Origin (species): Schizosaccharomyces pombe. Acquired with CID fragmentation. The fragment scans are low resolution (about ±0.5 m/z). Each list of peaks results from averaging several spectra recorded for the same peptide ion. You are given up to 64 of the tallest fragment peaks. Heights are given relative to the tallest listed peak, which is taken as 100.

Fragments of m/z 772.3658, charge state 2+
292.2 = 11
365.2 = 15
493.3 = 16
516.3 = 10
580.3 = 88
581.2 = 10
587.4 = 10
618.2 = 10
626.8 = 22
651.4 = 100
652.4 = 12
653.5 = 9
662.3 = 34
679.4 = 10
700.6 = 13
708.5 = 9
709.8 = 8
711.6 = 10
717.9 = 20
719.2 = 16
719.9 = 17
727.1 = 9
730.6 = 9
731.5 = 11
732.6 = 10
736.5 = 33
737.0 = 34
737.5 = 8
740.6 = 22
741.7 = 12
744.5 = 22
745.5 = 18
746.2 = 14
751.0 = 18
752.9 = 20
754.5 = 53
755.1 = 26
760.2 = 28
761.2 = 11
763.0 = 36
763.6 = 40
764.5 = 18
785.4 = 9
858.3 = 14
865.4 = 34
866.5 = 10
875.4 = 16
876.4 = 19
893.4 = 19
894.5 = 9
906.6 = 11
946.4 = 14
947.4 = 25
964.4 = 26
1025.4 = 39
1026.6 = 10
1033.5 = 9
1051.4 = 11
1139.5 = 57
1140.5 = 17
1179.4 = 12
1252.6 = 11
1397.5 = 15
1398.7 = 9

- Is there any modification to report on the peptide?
  Yes, this peptide has carbamidomethylation on C6 and oxidation on M13.

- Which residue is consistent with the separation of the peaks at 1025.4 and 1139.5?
  The two peaks differ by 114.1; this matches asparagine (N), residue mass 114.0.

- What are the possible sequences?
  GYALNC[+57.0215]TIASQAM[+15.9949]K
Posterior probability: 99%
Other possibilities: nothing close

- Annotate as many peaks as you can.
  y6 at 651.4, y5 at 580.3, y10 at 1139.5, precursor-H2O++ at 763.6, y9 at 1025.4, y8 at 865.4, y12++ or b6-NH3 at 662.3, b9 at 964.4, b9-NH3 at 947.4, y11++ at 626.8, b8 at 893.4, b8-NH3 at 876.4, y10 iso1 at 1140.5, b8-H2O at 875.4, y4 at 493.3, b13 at 1397.5, y3 at 365.2, b9-H2O at 946.4, y6 iso1 at 652.4, b11 at 1179.4, b3 at 292.2, b10 at 1051.4, y11 at 1252.6, b6 at 679.4, y5 iso1 at 581.2, y8 iso1 at 866.5, y9 iso1 at 1026.6, b13 iso1 at 1398.7, b8 iso1 at 894.5, b10-H2O at 1033.5

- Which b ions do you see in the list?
  b3, b6, b8, b9, b10, b11 and b13.